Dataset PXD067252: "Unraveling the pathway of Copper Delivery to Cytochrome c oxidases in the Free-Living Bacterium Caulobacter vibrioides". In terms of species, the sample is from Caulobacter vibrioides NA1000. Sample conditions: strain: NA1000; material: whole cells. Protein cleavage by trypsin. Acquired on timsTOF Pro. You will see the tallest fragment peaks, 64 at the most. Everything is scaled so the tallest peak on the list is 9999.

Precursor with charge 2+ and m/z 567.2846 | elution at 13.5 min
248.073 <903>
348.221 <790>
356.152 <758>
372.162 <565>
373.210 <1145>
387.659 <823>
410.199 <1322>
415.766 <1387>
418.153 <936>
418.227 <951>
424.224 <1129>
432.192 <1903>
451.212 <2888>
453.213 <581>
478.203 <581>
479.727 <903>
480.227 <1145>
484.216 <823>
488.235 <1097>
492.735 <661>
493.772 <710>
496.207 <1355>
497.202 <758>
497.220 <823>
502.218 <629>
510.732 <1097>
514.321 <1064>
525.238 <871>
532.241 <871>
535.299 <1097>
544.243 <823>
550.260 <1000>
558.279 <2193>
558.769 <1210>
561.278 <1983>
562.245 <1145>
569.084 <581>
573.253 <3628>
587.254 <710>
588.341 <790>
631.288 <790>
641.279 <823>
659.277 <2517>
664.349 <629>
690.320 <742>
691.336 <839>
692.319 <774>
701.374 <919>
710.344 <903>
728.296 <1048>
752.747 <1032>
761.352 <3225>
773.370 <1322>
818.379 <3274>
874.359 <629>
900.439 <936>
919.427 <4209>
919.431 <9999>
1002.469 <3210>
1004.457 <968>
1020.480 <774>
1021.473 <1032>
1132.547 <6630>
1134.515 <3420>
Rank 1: LTTGAEHYNK
Estimated confidence: confident
Alternatives: none in contention
Elemental formula: C49H76N14O17
Precursor mass error: +3.0 ppm
Intensity explained: 31%
Cleavages seen: 7 of 9
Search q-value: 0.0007
Protein: TonB-dependent receptor (CCNA_00338, A0A0H3C5N1)
Protein's organism: Caulobacter vibrioides
Measured neutral mass: 1132.555 Da
Residues whose order the peaks leave open: Y8-K10
Annotation: {"b4": 373.210, "y3": 424.224, "y8-H2O 2+": 451.212, "y9-NH3 2+": 502.218, "y9 2+": 510.732, "y4-NH3": 544.243, "p-H2O 2+": 558.279, "p-NH3 2+": 558.769, "y4": 561.278, "y5": 690.320, "b7": 710.344, "y6": 761.352, "y7": 818.379, "y8": 919.427, "y9-H2O": 1002.469, "y9": 1020.480}